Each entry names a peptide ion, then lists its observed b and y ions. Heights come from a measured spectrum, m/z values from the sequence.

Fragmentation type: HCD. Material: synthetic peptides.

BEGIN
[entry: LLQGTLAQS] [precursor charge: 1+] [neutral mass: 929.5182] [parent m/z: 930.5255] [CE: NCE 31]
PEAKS
* 227.175 -> 48 b2
* 234.108 -> 53 y2
* 355.234 -> 61 b3
* 513.303 -> 100 b5
* 626.387 -> 34 b6
* 697.424 -> 39 b7
* 704.357 -> 30 y7
END

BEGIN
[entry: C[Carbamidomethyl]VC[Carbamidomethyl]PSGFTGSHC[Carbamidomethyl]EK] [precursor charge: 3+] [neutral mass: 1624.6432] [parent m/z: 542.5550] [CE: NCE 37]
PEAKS
* 147.113 -> 20 y1
* 260.106 -> 100 b2
* 276.155 -> 10 y2
* 287.126 -> 4 y4 2+
* 330.642 -> 8 y5 2+
* 359.153 -> 11 y6 2+
* 409.677 -> 20 y7 2+
* 420.137 -> 49 b3
* 436.186 -> 76 y3
* 483.211 -> 8 y8 2+
* 511.722 -> 8 y9 2+
* 555.238 -> 30 y10 2+
* 573.245 -> 49 y4
* 603.764 -> 38 y11 2+
* 660.277 -> 27 y5
* 661.243 -> 16 b6
* 675.755 -> 3 b12 2+
* 683.779 -> 9 y12 2+
* 717.298 -> 91 y6
* 808.312 -> 3 b7
* 818.346 -> 92 y7
* 965.415 -> 20 y8
* 1022.436 -> 51 y9
* 1109.468 -> 66 y10
* 1206.521 -> 11 y11
END

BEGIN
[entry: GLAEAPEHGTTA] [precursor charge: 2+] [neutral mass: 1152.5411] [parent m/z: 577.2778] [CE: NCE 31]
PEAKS
* 171.113 -> 68 b2
* 191.103 -> 13 y2
* 242.150 -> 36 b3
* 356.667 -> 9 y7 2+
* 371.193 -> 14 b4
* 392.185 -> 5 y8 2+
* 442.230 -> 5 b5
* 456.707 -> 2 y9 2+
* 486.231 -> 30 y5
* 492.225 -> 5 y10 2+
* 615.273 -> 6 y6
* 712.326 -> 100 y7
* 783.363 -> 74 y8
* 912.406 -> 32 y9
* 963.453 -> 6 b10
* 983.443 -> 63 y10
END

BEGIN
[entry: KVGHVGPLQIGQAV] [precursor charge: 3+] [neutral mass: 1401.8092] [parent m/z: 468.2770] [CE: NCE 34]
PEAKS
* 118.086 -> 53 y1
* 189.123 -> 38 y2
* 228.171 -> 2 b2
* 285.192 -> 2 b3
* 289.674 -> 2 b6 2+
* 338.200 -> 5 b7 2+
* 394.742 -> 21 b8 2+
* 422.251 -> 9 b4
* 458.772 -> 100 b9 2+
* 487.287 -> 6 y5
* 515.314 -> 20 b10 2+
* 521.319 -> 11 b5
* 543.825 -> 13 b11 2+
* 578.341 -> 7 b6
* 607.854 -> 8 b12 2+
* 643.372 -> 2 b13 2+
* 788.478 -> 12 b8
* 916.536 -> 20 b9
* 1029.620 -> 2 b10
* 1086.642 -> 5 b11
END

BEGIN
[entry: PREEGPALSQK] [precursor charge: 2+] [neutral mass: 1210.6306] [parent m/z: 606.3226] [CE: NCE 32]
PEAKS
* 147.113 -> 53 y1
* 254.161 -> 16 b2
* 275.171 -> 23 y2
* 333.664 -> 9 b6 2+
* 362.203 -> 72 y3
* 369.182 -> 25 b7 2+
* 383.204 -> 8 b3
* 425.725 -> 20 b8 2+
* 469.241 -> 17 b9 2+
* 475.287 -> 16 y4
* 512.246 -> 30 b4
* 533.270 -> 8 b10 2+
* 546.325 -> 3 y5
* 557.796 -> 4 y10 2+
* 569.268 -> 18 b5
* 643.377 -> 6 y6
* 666.321 -> 4 b6
* 700.399 -> 14 y7
* 737.358 -> 95 b7
* 829.441 -> 3 y8
* 850.442 -> 100 b8
* 937.474 -> 56 b9
* 958.484 -> 10 y9
* 1065.532 -> 49 b10
END

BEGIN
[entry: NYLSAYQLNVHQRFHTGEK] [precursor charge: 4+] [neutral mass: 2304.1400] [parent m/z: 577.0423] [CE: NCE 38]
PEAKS
* 147.113 -> 59 y1
* 276.155 -> 6 y2
* 278.114 -> 43 b2
* 333.177 -> 36 y3
* 391.198 -> 27 b3
* 434.225 -> 61 y4
* 501.759 -> 12 y8 2+
* 570.289 -> 45 y9 2+
* 571.283 -> 18 y5
* 619.823 -> 18 y10 2+
* 676.845 -> 60 y11 2+
* 677.338 -> 28 b17 3+
* 716.354 -> 12 b12 2+
* 718.352 -> 17 y6
* 733.387 -> 100 y12 2+
* 797.416 -> 53 y13 2+
* 874.453 -> 17 y7
* 878.948 -> 56 y14 2+
* 914.466 -> 27 y15 2+
* 957.982 -> 26 y16 2+
* 1002.512 -> 27 y8
* 1139.570 -> 32 y9
* 1238.639 -> 7 y10
* 1352.682 -> 9 y11
END

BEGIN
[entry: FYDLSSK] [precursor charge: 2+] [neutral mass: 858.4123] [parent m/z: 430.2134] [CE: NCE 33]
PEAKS
* 147.113 -> 31 y1
* 234.145 -> 42 y2
* 311.139 -> 5 b2
* 321.177 -> 57 y3
* 426.166 -> 6 b3
* 434.261 -> 42 y4
* 549.288 -> 100 y5
* 712.351 -> 76 y6
END

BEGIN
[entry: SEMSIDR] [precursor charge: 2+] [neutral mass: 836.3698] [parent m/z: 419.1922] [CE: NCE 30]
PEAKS
* 175.119 -> 22 y1
* 217.082 -> 41 b2
* 290.146 -> 8 y2
* 403.230 -> 11 y3
* 490.262 -> 59 y4
* 621.302 -> 100 y5
* 750.345 -> 4 y6
END

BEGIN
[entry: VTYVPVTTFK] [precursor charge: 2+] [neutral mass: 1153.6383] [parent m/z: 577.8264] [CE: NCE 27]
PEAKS
* 201.123 -> 29 b2
* 294.181 -> 1 y2
* 298.176 -> 1 y5 2+
* 346.703 -> 14 y6 2+
* 364.187 -> 24 b3
* 395.229 -> 3 y3
* 396.237 -> 2 y7 2+
* 463.255 -> 7 b4
* 496.277 -> 5 y4
* 528.292 -> 3 y9 2+
* 595.345 -> 1 y5
* 692.398 -> 100 y6
* 791.466 -> 17 y7
* 954.529 -> 41 y8
* 1055.577 -> 9 y9
END